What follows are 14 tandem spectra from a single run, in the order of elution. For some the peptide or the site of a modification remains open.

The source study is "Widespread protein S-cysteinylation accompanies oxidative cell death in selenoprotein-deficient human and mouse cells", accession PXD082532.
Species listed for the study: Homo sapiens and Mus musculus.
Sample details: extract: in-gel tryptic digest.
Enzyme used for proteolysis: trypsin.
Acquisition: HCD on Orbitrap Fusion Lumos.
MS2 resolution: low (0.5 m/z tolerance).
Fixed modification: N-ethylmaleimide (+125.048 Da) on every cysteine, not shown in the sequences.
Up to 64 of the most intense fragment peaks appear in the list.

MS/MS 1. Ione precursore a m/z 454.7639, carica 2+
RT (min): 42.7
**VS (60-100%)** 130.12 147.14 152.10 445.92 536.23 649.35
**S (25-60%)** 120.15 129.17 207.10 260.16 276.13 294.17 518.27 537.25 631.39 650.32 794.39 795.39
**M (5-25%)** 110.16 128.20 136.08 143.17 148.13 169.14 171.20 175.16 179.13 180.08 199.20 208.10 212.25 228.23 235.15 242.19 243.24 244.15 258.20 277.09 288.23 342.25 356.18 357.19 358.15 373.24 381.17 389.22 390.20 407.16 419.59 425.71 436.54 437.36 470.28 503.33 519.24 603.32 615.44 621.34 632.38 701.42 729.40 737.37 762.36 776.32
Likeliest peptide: (+42.01)-HNLEIIK
Certainty: 90%
Could also be: none close
Explained peaks:
ion	m/z
y1	147.14
y2	260.16
y3	373.24
y5	615.44
y6	729.40
b1	180.08
b2	294.17
b3	407.16
b4	536.23
b5	649.35
b6	762.36
y1-H2O	129.17
y1-NH3	130.12
y2-H2O	242.19
b2-H2O	276.13
b3-H2O	389.22
b4-H2O	518.27
a1	152.10
precursor-H2O(2+)	445.92
immonium H	110.16
b4+i	537.25
b5+i	650.32

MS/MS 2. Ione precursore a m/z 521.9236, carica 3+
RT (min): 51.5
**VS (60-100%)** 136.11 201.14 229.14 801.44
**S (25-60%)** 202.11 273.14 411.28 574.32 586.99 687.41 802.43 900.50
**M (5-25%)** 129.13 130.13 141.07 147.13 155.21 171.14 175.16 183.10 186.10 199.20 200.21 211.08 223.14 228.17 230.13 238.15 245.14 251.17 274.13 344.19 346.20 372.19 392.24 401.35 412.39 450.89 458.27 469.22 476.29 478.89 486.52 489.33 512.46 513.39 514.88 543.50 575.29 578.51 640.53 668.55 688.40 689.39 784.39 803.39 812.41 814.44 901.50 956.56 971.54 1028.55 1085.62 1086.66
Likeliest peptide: (+42.01)-DAYSGGAVNLYHVR
Certainty: 70%
Could also be: anything else, 30%
Explained peaks:
ion	m/z
y1	175.16
y3	411.28
y4	574.32
y5	687.41
y6	801.44
y6(2+)	401.35
y7	900.50
y7(2+)	450.89
y8	971.54
y8(2+)	486.52
y9	1028.55
y9(2+)	514.88
y10	1085.62
y10(2+)	543.50
y11(2+)	586.99
y12(2+)	668.55
b2	229.14
b3	392.24
y6-NH3	784.39
b2-H2O	211.08
a1	130.13
a2	201.14
immonium Y	136.11
y3+i	412.39
y4+i	575.29
y5+i	688.40
y6+i	802.43
y7+i	901.50
y10+i	1086.66

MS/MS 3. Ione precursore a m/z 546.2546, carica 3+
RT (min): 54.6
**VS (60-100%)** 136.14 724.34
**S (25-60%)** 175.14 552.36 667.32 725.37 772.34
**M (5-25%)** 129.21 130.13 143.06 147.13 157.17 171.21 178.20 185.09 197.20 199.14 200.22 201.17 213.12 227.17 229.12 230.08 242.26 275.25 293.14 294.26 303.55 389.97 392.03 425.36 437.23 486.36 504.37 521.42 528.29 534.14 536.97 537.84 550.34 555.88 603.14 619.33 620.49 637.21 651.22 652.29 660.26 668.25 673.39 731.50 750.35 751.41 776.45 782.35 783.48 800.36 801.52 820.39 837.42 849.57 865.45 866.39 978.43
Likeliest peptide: (+42.01)-KTYDSYLGDDYVR
Certainty: 30%
Could also be: anything else, 70%
Explained peaks:
ion	m/z
y1	175.14
y3	437.23
y4	552.36
y5	667.32
y6	724.34
y7	837.42
b1	171.21
b4	550.34
b5	637.21
b6	800.36
b5-H2O	619.33
b6-H2O	782.35
immonium Y	136.14
y5+i	668.25
y6+i	725.37
b6-H2O+i	783.48

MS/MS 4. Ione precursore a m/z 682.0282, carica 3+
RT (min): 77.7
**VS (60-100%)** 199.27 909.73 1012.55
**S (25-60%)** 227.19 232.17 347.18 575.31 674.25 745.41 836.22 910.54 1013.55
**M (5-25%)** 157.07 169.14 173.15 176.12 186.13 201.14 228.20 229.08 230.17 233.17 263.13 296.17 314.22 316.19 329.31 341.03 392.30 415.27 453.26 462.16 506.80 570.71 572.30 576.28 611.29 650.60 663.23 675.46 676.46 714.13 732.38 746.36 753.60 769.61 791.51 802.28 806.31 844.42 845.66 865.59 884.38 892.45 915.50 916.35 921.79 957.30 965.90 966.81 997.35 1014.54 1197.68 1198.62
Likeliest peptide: LLFDETQGKPAVAVIDN(+0.98)GR
Certainty: 90%
Could also be: none close
Explained peaks:
ion	m/z
y2	232.17
y3	347.18
y4	462.16
y5	575.31
y6	674.25
y7	745.41
y8	844.42
y9	915.50
y10	1012.55
y10(2+)	506.80
y11(2+)	570.71
y12	1197.68
y13(2+)	663.23
y14(2+)	714.13
y16(2+)	836.22
y17(2+)	909.73
y18(2+)	965.90
b2	227.19
b12(2+)	650.60
y1-H2O	157.07
y15-H2O(2+)	769.61
a2	199.27
y5+i	576.28
y7+i	746.36
y10+i	1013.55
y12+i	1198.62

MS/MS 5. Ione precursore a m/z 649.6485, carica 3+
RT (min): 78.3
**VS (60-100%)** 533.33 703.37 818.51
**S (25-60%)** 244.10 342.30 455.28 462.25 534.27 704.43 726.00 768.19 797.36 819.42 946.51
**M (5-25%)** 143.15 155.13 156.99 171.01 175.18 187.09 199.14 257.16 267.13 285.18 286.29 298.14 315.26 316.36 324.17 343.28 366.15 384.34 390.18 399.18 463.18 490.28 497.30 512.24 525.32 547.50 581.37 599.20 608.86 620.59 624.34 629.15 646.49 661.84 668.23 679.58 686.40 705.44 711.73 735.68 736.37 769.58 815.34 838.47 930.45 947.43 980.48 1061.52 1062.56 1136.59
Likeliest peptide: (+42.01)-LEGLGSSEADQDGLASTVR
Certainty: 90%
Could also be: none close
Explained peaks:
ion	m/z
y1	175.18
y4	462.25
y5	533.33
y6	646.49
y7	703.37
y8	818.51
y9	946.51
y10	1061.52
b2	285.18
b3	342.30
b4	455.28
b5	512.24
b6	599.20
b7	686.40
b8	815.34
b6-H2O	581.37
b8-H2O	797.36
a2 or y2-NH3	257.16
b2-H2O or y5(2+)	267.13
b3-H2O or y6(2+)	324.17
y4+i	463.18
y5+i	534.27
y7+i	704.43
y8+i	819.42
y9+i	947.43

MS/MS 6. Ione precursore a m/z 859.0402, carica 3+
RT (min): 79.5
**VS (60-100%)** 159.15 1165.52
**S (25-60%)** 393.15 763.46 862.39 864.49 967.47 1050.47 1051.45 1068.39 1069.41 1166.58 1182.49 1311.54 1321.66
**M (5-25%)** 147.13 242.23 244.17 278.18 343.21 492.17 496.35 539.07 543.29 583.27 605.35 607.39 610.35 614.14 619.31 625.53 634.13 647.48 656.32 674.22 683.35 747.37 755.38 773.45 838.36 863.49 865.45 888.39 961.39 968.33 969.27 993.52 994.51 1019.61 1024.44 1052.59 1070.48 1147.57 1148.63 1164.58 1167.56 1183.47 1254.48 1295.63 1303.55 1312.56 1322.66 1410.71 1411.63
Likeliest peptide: HTQENCETWGVN(+0.98)GETGTLVDMK
Certainty: 90%
Could also be: none close
Explained peaks:
ion	m/z
y1	147.13
y2	278.18
y3	393.15
y4	492.17
y5	605.35
y7	763.46
y8	864.49
y9	993.52
y10	1050.47
y11	1165.52
y11(2+)	583.27
y13	1321.66
b4	496.35
b5	610.35
b6	838.36
b7	967.47
b8	1068.39
b9	1254.48
b10	1311.54
b10(2+)	656.32
b11	1410.71
y11-H2O	1147.57
immonium W	159.15
y8+i	865.45
b7+i	968.33
y9+i	994.51
y10+i	1051.45
b8+i	1069.41
y11-H2O+i	1148.63
y11+i	1166.58
b10+i	1312.56
y13+i	1322.66
b11+i	1411.63

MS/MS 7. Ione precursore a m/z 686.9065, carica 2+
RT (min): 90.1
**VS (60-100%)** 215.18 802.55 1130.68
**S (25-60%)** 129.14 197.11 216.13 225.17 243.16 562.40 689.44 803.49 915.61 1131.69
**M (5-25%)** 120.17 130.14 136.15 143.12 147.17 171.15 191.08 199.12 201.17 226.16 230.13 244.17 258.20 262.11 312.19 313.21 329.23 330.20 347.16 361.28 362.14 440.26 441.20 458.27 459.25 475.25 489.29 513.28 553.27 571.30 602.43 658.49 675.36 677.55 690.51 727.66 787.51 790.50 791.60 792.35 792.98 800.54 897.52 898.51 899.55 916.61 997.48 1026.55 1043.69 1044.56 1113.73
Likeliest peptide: (+42.01)-TVSQIISLQTLK
Certainty: 70%
Could also be: anything else, 30%
Explained peaks:
ion	m/z
y1	147.17
y3	361.28
y4	489.29
y5	602.43
y6	689.44
y7	802.55
y8	915.61
y9	1043.69
y10	1130.68
b2	243.16
b3	330.20
b4	458.27
b5	571.30
b10	1113.73
y1-H2O	129.14
b2-H2O	225.17
b3-H2O	312.19
b4-H2O	440.26
b5-H2O	553.27
a2	215.18
y6+i	690.51
y7+i	803.49
y8+i	916.61
y9+i	1044.56
y10+i	1131.69

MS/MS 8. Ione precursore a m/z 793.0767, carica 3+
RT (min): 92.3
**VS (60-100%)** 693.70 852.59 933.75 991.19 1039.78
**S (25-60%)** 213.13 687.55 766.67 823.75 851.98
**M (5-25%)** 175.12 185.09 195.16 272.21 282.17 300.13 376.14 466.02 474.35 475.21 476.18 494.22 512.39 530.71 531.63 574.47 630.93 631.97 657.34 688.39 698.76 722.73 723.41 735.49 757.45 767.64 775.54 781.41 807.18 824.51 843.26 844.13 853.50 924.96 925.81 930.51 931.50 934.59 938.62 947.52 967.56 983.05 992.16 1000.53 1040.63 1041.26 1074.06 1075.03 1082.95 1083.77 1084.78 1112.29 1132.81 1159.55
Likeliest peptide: (+42.01)-LGSPDYGNSALLSLPGYRPTTR
Certainty: 80%
Could also be: anything else, 20%
Explained peaks:
ion	m/z
y1	175.12
y4	474.35
y8	947.52
y10(2+)	574.47
y11(2+)	630.93
y12(2+)	687.55
y13(2+)	723.41
y14(2+)	766.67
y15(2+)	823.75
y16(2+)	851.98
y17(2+)	933.75
y18(2+)	991.19
y19(2+)	1039.78
y19(3+)	693.70
y20(2+)	1082.95
b2	213.13
b3	300.13
b5	512.39
y6-H2O	775.54
y8-NH3	930.51
y14-H2O(2+)	757.45
y20-H2O(2+)	1074.06
b2-H2O	195.16
b3-H2O	282.17
b5-H2O	494.22
b6-H2O	657.34
a2	185.09
a3	272.21
y4+i	475.21
y8-NH3+i	931.50

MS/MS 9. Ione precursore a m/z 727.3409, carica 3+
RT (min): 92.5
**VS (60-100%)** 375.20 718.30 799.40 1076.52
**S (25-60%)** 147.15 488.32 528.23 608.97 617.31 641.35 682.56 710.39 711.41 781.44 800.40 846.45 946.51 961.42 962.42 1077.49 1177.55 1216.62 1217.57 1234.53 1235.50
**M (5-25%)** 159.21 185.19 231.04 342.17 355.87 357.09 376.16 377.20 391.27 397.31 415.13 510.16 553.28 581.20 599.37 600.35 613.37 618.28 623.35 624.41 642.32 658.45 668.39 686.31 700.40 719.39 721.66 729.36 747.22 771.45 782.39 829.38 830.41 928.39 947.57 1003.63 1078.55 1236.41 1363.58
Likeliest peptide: (+42.01)-KEDLISAFGTDDQTEICK
Certainty: 90%
Could also be: none close
Explained peaks:
ion	m/z
y1	147.15
y2	375.20
y3	488.32
y4	617.31
y5	718.30
y6	846.45
y7	961.42
y8	1076.52
y9	1177.55
y10	1234.53
b3	415.13
b4	528.23
b5	641.35
b7	799.40
b8	946.51
b9	1003.63
y4-H2O	599.37
y4-NH3	600.35
y6-NH3	829.38
y11-H2O	1363.58
b5-H2O	623.35
b5-NH3	624.41
b6-H2O	710.39
b7-H2O	781.44
a5	613.37
a7	771.45
y5-H2O or a6	700.40
precursor-H2O(3+)	721.66
y2+i	376.16
y4+i	618.28
b5+i	642.32
y5+i	719.39
b7+i	800.40
b8+i	947.57
y7+i	962.42
y8+i	1077.49
y10+i	1235.50

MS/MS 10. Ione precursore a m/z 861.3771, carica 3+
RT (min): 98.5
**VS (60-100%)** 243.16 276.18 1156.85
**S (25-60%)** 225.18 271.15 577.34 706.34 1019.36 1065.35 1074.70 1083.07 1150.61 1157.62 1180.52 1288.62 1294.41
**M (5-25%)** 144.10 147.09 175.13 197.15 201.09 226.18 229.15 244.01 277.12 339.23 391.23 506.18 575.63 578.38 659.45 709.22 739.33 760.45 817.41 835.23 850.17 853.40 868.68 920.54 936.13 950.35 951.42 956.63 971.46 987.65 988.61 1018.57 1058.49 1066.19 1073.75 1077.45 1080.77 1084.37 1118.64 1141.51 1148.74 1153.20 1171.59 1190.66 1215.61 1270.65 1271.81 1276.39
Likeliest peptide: (+42.01)-EVFEFRPELVNDDDEEADDTR
Certainty: 80%
Could also be: anything else, 20%
Explained peaks:
ion	m/z
y1	175.13
y2	276.18
y3	391.23
y4	506.18
y5	577.34
y6	706.34
y7	835.23
y8	950.35
y9	1065.35
y10	1180.52
y11	1294.41
y17(2+)	1018.57
y18(2+)	1083.07
y19(2+)	1156.85
b2	271.15
b10	1288.62
b8-H2O	1058.49
b9-H2O	1171.59
b10-H2O	1270.65
a1	144.10
a2	243.16
y5+i	578.38
y9+i	1066.19

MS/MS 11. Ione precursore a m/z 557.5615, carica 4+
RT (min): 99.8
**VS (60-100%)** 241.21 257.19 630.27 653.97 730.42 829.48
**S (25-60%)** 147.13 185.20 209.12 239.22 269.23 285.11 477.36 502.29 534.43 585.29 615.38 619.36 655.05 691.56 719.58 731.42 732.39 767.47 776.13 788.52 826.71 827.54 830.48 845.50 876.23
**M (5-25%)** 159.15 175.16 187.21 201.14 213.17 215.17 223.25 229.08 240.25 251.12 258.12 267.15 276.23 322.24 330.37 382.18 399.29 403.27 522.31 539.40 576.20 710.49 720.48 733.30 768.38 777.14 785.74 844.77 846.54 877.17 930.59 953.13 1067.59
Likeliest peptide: (+42.01)-LLAHVTLELQHYHQLLEK
Certainty: 80%
Could also be: anything else, 20%
Explained peaks:
ion	m/z
y1	147.13
y2	276.23
y4	502.29
y5	630.27
y6	767.47
y7	930.59
y8	1067.59
y8(2+)	534.43
y11(2+)	719.58
y12(2+)	776.13
y13(2+)	826.71
y14(2+)	876.23
y16(3+)	653.97
y17(3+)	691.56
b2	269.23
b4	477.36
b4(2+)	239.22
y11-H2O(2+)	710.49
b2-H2O	251.12
b3-H2O	322.24
a2	241.21
b5 or b14(3+)	576.20
y6+i	768.38

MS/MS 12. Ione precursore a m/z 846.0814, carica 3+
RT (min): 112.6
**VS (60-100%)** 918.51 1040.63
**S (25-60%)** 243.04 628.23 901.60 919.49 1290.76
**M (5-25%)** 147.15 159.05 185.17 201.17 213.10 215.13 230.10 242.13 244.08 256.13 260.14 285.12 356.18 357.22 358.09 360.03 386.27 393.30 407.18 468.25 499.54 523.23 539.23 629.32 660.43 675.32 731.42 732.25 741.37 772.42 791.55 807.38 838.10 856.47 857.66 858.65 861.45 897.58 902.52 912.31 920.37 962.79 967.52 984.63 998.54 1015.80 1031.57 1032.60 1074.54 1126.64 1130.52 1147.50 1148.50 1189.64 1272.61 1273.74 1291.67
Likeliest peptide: (+42.01)-AEISNAIDQYVTGTIGEDEDLIK
Certainty: 80%
Could also be: anything else, 20%
Explained peaks:
ion	m/z
y1	147.15
y2	260.14
y7	861.45
y8	918.51
y9	1031.57
y11	1189.64
y12	1290.76
b2	243.04
b3	356.18
b6	628.23
b7	741.37
b8	856.47
b9	984.63
y2-H2O	242.13
b5-H2O	539.23
b9-NH3	967.52
a2	215.13
b10 or y21(2+)	1147.50
b6+i	629.32
y8+i	919.49
y12+i	1291.67

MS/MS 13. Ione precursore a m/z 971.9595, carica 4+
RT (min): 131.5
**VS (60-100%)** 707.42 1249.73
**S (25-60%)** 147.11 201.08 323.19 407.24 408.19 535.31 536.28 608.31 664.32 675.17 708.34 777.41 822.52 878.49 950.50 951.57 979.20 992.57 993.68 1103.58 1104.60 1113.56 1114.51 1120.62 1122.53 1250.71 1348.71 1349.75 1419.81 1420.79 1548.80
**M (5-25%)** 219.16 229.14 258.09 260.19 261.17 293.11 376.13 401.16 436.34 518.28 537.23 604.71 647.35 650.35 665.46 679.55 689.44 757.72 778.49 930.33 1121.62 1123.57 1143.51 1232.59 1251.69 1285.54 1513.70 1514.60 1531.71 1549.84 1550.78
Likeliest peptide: ATPPQIVN(+0.98)GDQYCGDYELFVEAVEQNTLQEFLK
Certainty: 80%
Could also be: ATPPQIVNGDQ(+0.98)YCGDYELFVEAVEQNTLQEFLK, 5%; anything else, 15%
Explained peaks (first sequence):
ion	m/z
y1	147.11
y2	260.19
y3	407.24
y4	536.28
y5	664.32
y6	777.41
y7	878.49
y8	992.57
y9	1120.62
y10	1249.73
y11	1348.71
y12	1419.81
y13	1548.80
b6	608.31
b7	707.42
b8	822.52
b11	1122.53
b12	1285.54
b13	1513.70
y4-H2O	518.28
y5-NH3	647.35
y9-NH3	1103.58
y10-NH3	1232.59
b7-H2O	689.44
y4+i	537.23
y5+i	665.46
b7+i	708.34
y6+i	778.49
y8+i	993.68
y9+i	1121.62
b11+i	1123.57
y10+i	1250.71
y11+i	1349.75
y12+i	1420.79
b13+i	1514.60
y13+i	1549.84

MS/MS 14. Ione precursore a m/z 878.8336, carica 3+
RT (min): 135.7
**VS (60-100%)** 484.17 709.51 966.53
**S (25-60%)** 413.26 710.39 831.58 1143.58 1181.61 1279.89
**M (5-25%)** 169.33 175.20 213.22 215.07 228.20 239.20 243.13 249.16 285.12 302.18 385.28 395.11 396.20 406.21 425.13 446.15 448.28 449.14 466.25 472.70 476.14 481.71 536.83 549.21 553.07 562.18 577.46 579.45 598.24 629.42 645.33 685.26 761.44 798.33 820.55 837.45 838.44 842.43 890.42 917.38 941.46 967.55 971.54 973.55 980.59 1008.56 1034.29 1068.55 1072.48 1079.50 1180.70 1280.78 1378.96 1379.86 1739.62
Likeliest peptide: (+42.01)-ELQALYALQALVVTLEQPPNLLR
Certainty: 70%
Could also be: anything else, 30%
Explained peaks:
ion	m/z
y1	175.20
y6	709.51
y7	837.45
y8	966.53
y9	1079.50
y10	1180.70
y11	1279.89
y12	1378.96
b2	285.12
b3	413.26
b4	484.17
b7	831.58
b9	1072.48
b10	1143.58
y7-NH3	820.55
b3-H2O	395.11
b4-H2O	466.25
b5-H2O	579.45
a3	385.28
y6+i	710.39
y7+i	838.44
y8+i	967.55
y11+i	1280.78
y12+i	1379.86